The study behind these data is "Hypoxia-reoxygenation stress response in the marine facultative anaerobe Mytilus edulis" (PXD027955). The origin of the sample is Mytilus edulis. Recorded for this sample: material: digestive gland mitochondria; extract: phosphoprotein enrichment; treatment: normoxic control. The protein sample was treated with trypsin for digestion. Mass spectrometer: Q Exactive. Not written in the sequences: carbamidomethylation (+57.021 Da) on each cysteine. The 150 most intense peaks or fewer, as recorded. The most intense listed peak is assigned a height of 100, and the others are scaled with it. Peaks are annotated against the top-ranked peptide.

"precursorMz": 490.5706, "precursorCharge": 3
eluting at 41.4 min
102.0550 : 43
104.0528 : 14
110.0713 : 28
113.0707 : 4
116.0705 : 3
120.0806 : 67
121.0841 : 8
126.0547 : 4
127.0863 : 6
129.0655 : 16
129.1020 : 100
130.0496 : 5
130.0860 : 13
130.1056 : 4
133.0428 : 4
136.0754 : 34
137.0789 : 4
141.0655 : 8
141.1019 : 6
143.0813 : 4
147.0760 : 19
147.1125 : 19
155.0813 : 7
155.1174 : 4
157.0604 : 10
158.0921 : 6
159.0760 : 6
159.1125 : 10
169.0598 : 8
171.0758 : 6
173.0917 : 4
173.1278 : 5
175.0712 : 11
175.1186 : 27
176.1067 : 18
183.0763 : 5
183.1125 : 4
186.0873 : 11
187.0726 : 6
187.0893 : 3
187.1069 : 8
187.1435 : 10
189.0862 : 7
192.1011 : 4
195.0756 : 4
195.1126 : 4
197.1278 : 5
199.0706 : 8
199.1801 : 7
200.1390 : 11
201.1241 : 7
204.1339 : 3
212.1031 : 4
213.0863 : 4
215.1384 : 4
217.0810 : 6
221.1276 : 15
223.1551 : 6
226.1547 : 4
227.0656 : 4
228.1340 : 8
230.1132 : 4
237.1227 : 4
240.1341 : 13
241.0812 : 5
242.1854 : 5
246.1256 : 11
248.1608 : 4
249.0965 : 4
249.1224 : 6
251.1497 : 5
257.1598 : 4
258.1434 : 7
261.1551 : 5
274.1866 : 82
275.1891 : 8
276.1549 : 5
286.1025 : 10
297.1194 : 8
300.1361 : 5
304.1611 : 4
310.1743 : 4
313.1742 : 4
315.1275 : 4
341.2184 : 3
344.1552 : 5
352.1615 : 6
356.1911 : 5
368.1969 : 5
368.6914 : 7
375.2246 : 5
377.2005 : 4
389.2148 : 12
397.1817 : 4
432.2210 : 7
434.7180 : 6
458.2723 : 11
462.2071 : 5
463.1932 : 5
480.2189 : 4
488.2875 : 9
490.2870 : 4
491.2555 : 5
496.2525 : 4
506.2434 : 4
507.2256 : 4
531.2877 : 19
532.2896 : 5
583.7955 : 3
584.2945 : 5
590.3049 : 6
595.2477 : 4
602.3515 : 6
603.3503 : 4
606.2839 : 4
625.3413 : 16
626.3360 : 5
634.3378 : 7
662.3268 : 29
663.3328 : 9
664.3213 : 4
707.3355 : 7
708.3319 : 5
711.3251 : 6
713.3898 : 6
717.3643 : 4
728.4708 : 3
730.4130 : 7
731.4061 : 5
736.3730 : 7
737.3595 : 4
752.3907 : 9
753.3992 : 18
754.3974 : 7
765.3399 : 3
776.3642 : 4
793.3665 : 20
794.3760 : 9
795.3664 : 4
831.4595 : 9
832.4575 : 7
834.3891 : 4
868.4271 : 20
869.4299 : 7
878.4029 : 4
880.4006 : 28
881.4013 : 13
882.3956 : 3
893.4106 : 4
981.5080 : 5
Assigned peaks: 175.12 is y1 +R | 274.19 is y2 +V | 389.21 is y3 +D | 195.11 is y3^2 | 488.29 is y4 +V | 625.34 is y5 +H | 313.17 is y5^2 | 753.40 is y6 +Q | 377.20 is y6^2 | 868.43 is y7 +D | 434.72 is y7^2 | 981.51 is y8 +L | 583.80 is y10^2 +AN | 175.07 is b2 +SS | 158.09 is y1-17 | 257.16 is y2-17 | 736.37 is y6-17 | 368.20 is y6-18^2 | 368.69 is y6-17^2 | 157.06 is b2-18 | 286.10 is b3-18 | 147.08 is a2 | 297.12 is internal EAN-18 | 315.13 is internal EAN | 352.16 is internal HVD | 480.22 is internal DQHV | 102.06 is imm. E | 110.07 is imm. H | 275.19 is y2 M+1 | 584.29 is y10^2 M+1 | 754.40 is y6 M+1 | 869.43 is y7 M+1
Possible peptides:
  SSEANLDQHVDVR [99%]
Modified residues: none; Molecular formula: C59H96N20O24; Error: -0.5 ppm; Share of listed intensity explained: 29%; Bonds covered: 10 of 12; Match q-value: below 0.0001; From protein: FAAH2 (MEDL_12711, A0A8S3QMI2); Protein positions: 269-281; Protein's organism: Mytilus edulis